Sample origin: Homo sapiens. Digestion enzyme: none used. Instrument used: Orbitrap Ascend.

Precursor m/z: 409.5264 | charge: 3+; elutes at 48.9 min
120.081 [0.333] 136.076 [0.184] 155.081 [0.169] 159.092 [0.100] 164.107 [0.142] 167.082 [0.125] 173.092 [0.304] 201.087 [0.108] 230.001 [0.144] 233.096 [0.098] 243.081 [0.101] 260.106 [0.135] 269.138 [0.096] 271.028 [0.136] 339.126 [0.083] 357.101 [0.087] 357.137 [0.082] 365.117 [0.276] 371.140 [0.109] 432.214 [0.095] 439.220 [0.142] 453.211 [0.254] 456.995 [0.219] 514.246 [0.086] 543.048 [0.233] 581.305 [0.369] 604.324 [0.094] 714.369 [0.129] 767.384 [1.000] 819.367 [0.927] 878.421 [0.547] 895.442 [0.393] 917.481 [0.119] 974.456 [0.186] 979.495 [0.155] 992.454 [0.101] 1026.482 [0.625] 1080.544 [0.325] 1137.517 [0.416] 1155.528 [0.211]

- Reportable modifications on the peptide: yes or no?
  No modifications to list.

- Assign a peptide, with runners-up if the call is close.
  AEMQWKRDY - high

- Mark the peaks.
  136.076 immonium Y; 159.092 immonium W; 173.092 a2; 201.087 b2; 260.106 MQ internal; 439.220 y6-H2O++; 453.211 y3; 514.246 b8-H2O++; 581.305 y4; 767.384 y5; 878.421 y6-NH3; 895.442 y6; 1026.482 y7; 1137.517 y8-H2O; 1155.528 y8

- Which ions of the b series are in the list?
  b2.